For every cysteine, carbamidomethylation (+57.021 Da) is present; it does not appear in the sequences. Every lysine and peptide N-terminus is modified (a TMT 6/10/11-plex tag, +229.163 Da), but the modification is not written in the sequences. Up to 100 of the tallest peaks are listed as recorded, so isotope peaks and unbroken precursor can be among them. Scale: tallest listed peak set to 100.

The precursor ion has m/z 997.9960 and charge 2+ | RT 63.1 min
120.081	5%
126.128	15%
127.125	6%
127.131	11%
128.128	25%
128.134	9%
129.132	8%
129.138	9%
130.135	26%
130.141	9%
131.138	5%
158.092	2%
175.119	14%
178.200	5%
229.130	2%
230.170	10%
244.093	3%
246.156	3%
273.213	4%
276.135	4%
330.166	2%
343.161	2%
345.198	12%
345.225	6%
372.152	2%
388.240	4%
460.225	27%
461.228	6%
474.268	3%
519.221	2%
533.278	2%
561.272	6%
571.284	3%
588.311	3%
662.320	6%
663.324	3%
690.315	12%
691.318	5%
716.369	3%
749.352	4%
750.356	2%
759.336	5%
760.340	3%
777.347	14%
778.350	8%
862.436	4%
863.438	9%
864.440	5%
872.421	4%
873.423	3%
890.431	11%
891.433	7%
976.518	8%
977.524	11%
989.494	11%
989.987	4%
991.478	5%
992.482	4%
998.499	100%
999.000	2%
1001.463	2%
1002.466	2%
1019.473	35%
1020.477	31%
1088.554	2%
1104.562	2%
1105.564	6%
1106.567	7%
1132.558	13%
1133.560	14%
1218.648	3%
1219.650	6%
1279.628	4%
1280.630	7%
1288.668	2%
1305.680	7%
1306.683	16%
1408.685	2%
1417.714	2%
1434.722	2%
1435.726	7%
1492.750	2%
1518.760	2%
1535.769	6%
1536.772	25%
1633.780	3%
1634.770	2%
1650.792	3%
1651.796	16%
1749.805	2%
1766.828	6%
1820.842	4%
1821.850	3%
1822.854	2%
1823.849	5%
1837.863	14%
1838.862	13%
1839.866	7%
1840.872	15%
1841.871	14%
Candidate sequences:
  DDTESLEIFQNEVAR - 99%
PTMs: only the fixed ones | Molecular formula: C82[13C]4H136N21[15N]O32 | Calculated mass: 1993.9796 Da | Cleavages seen: 14 of 14 | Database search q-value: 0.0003 | Protein match: Endoplasmic reticulum resident protein 44 (Erp44, Q9D1Q6) | Protein positions: 271-285 | Taxon: Mus musculus | Residues the ladder does not order: none
Interpreted peaks: 1019.47 b7, 1020.48 b7 13C, 460.23 b2, 130.14 tag reporter, 128.13 tag reporter, 126.13 tag reporter, 777.35 b5, 1133.56 b8 13C, 175.12 y1, 1132.56 b8, 690.32 b4, 345.20 b1, 890.43 b6, 127.13 tag reporter, 230.17 tag ion, 130.14 tag reporter, 128.13 tag reporter, 863.44 y7, 129.14 tag reporter, 129.13 tag reporter, 976.52 y8, 778.35 b5 13C, 891.43 b6 13C, 1305.68 y11, 1106.57 y9 13C, 345.23 y3, 1105.56 y9, 461.23 b2 13C, 662.32 a4, 561.27 b3, 1535.77 y13, 127.13 tag reporter, 131.14 tag reporter, 691.32 b4 13C, 759.34 b5-18, 864.44 y7 13C, 120.08 F immonium, 991.48 a7, 862.44 a6, 749.35 a5, 1279.63 b9, 992.48 a7 13C, 872.42 b6-18, 276.14 int. FQ, 873.42 b6-18 13C, 244.09 int. NE, 474.27 y4, 588.31 y5, 571.28 y5-17, 716.37 y6, 246.16 y2, 1218.65 y10, 663.32 a4 13C, 1633.78 y14-17, 760.34 b5-18 13C, 1634.77 y14-17 13C, 229.13 y2-17, 1434.72 y12, 158.09 y1-17, 372.15 int. QNE, 533.28 a3, 519.22 int. FQNE, 1001.46 b7-18, 1002.47 b7-18 13C, 343.16 int. NEV, 1104.56 a8, 330.17 int. ESL, 750.36 a5 13C

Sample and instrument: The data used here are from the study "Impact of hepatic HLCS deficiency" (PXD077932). The analysed material came from Mus musculus. Sample details: run type: fraction series; material: liver; genotype: Hlcs floxed; time: 24 h fasted; tmt mix: eGFP-injected control and iCre-injected Hlcs liver knockout; fraction: 8. Digest: trypsin. Tandem mass spectra were obtained on Orbitrap Fusion Lumos by means of HCD fragmentation.